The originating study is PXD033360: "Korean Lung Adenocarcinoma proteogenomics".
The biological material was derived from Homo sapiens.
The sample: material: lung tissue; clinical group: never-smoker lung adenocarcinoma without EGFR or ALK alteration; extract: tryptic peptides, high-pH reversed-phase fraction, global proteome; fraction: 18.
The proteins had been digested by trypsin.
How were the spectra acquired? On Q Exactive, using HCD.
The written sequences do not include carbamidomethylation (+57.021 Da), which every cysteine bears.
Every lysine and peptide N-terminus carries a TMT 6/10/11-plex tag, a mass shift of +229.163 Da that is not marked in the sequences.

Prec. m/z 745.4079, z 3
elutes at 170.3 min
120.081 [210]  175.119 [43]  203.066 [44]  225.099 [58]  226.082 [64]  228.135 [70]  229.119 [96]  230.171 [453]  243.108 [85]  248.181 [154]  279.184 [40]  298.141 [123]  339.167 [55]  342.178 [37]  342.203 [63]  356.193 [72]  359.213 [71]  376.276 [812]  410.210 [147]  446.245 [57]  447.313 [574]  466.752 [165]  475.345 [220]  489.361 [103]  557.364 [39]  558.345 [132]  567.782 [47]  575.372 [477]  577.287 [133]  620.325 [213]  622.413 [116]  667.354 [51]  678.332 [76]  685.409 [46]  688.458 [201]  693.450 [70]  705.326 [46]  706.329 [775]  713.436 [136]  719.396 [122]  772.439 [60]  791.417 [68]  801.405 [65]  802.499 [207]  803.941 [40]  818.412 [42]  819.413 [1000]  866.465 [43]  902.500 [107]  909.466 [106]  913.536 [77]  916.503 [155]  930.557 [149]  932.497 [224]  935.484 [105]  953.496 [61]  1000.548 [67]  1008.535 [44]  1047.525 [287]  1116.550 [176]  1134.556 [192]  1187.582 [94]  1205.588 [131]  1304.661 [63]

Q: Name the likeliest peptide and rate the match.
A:
- ESMELLDSAVQNLQAK - confident

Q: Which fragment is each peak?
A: 819.413 = b5, 376.276 = y1, 706.329 = b4, 447.313 = y2, 575.372 = y3, 230.171 = intact tag, 1047.525 = b7, 932.497 = b6, 802.499 = y5, 688.458 = y4, 1134.556 = b8, 1116.550 = b8-18, 930.557 = y6, 577.287 = b3, 558.345 = y3-17, 1205.588 = b9, 229.119 = int LD, 1187.582 = b9-18, 243.108 = int QN, 913.536 = y6-17, 678.332 = a4, 356.193 = int QNL, 359.213 = b1, 228.135 = int VQ, 791.417 = a5, 801.405 = b5-18, 342.203 = int LLD, 1304.661 = b10, 446.245 = b2, 203.066 = int DS, 557.364 = y3-18, 342.178 = int VQN

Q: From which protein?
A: Cytochrome P450 1B1 (CYP1B1, Q16678), residues 524 to 539.

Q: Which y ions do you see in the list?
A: y1, y2, y3, y4, y5 and y6.